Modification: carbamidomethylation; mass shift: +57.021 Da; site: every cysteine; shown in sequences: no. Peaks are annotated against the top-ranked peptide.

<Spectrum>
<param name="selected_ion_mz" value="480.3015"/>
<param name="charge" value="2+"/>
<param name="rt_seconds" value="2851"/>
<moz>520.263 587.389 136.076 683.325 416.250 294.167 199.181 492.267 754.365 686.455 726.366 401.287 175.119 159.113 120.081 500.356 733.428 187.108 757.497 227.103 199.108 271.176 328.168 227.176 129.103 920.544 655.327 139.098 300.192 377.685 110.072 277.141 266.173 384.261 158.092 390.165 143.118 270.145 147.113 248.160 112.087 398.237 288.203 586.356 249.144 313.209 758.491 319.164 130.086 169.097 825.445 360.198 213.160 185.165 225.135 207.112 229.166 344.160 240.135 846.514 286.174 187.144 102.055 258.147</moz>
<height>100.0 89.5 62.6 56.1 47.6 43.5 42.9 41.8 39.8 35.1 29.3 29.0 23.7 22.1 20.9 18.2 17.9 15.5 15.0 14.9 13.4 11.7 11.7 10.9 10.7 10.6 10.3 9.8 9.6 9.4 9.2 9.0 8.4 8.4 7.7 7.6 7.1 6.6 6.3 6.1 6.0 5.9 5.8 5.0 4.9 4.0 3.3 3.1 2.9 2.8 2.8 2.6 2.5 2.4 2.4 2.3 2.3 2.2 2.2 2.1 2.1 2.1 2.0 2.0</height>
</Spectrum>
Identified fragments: y_4 at 416.250, a_2 at 199.181, imm. F at 120.081, y_7 at 733.428, b_2 at 227.176, y_1-H2O at 129.103, y_1 at 147.113, y_2 at 248.160, y_4-H2O at 398.237, y_6 at 586.356, y_1-NH3 at 130.086, y_8 at 846.514
Top hit: IIFGIPATK
Probability correct: 0.99
Competing matches: none close
Modifications: none | Monoisotopic mass: 958.5852 Da | Matched intensity: 17% | Backbone bonds with an ion: 6 of 8
Looks chimeric with: RHPEYAVSVLLR (3+), giving y_1 at 175.119, y_2 at 288.203, b_2 at 294.167, y_3 at 401.287, y_4 at 500.356, b_4 at 520.263, y_5 at 587.389, b_5 at 683.325, y_6 at 686.455, b_6 at 754.365, y_7 at 757.497

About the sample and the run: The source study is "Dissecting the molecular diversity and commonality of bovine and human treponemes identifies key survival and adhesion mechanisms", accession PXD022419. The sample: organism: Treponema pedis; material: cell pellet. The proteins had been digested by trypsin. The data come from Q Exactive.